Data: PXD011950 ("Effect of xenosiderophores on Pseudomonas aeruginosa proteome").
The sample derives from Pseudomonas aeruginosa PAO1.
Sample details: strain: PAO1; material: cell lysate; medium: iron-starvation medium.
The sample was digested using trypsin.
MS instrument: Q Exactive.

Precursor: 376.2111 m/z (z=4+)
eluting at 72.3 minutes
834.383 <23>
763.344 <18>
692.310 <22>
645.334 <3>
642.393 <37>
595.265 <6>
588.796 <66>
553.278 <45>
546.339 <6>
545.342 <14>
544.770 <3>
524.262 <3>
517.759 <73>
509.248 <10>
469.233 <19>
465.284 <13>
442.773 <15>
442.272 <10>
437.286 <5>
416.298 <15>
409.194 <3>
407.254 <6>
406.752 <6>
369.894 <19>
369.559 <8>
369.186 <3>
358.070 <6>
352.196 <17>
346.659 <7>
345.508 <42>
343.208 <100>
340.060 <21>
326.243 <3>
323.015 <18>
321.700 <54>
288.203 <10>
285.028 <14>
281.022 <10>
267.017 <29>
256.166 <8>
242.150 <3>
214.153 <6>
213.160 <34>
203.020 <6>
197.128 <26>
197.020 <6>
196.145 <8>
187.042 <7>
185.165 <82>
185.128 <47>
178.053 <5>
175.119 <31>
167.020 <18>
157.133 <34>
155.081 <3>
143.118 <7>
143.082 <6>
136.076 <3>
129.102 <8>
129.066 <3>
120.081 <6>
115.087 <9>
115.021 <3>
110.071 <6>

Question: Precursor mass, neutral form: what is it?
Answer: With 1.00728 as the proton mass, (m/z − 1.00728) × 4 = 1500.815 Da.

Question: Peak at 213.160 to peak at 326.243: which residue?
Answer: Difference 113.083, in line with leucine or isoleucine (L/I) (residue mass 113.084).

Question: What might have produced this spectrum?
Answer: LVLAAPGEHRDPAR
Match confidence: confident, 99%

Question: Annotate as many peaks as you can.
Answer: 175.119 y1 | 343.208 y3 | 469.233 y8 2+ | 517.759 y9 2+ | 345.508 y9 3+ | 553.278 y10 2+ | 369.186 y10 3+ | 588.796 y11 2+ | 645.334 y12 2+ | 213.160 b2 | 326.243 b3 | 509.248 y9-NH3 2+ | 544.770 y10-NH3 2+ | 185.165 a2 | 115.087 int AA-CO | 143.082 int AA | 155.081 int PG | 157.133 int LA-CO | 185.128 int LA | 256.166 int LAA | 409.194 int HRD | 692.310 int PGEHRD | 110.071 Imm-H

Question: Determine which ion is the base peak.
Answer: Peak m/z 343.208 -> y3: the last 3 residues (PAR), charge 1+.

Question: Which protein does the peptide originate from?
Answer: PvdL (pvdL, Q9I157), residues 1339 to 1352.

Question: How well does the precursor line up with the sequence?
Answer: The m/z should be 376.2113 in theory, so the error is -0.5 ppm.

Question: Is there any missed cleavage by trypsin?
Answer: Count: 1. Location: after R10.